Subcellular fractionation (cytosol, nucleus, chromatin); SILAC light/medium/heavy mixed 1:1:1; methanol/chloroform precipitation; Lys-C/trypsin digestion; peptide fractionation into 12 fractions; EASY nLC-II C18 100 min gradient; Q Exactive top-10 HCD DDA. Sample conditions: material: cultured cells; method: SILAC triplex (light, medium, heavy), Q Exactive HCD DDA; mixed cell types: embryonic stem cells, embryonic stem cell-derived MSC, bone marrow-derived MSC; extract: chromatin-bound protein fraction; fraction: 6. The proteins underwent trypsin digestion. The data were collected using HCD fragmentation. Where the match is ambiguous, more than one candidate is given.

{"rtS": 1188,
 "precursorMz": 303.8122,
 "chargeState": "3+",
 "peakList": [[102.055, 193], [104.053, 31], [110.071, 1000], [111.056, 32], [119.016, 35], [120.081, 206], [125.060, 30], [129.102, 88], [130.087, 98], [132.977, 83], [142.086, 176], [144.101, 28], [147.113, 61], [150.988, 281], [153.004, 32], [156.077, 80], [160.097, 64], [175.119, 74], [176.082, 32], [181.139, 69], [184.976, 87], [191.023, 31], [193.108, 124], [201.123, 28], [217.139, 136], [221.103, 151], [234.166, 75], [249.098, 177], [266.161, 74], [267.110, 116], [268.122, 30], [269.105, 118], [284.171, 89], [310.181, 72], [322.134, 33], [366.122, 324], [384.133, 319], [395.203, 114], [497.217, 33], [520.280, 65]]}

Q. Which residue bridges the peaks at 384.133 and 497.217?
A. That is a gap of 113.084, so it matches leucine or isoleucine (L/I) (residue mass 113.084).

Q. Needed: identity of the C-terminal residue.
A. K, that is, lysine.

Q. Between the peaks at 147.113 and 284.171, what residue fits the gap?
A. gap=137.058; residue=histidine (H); residue mass=137.059

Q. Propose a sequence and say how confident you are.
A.
1) HMDLEHK: 0.99

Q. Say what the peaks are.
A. y1 = 147.113; y2 = 284.171; b2 = 269.105; b3 = 384.133; b4 = 497.217; y1-H2O = 129.102; y1-NH3 = 130.087; y2-H2O = 266.161; y3-H2O = 395.203; b3-H2O = 366.122; internal-EH-H2O = 249.098; internal-EH = 267.110; immonium E = 102.055; immonium M = 104.053; immonium H = 110.071

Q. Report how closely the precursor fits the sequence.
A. The error is -2.9 ppm relative to the theoretical m/z of 303.8131.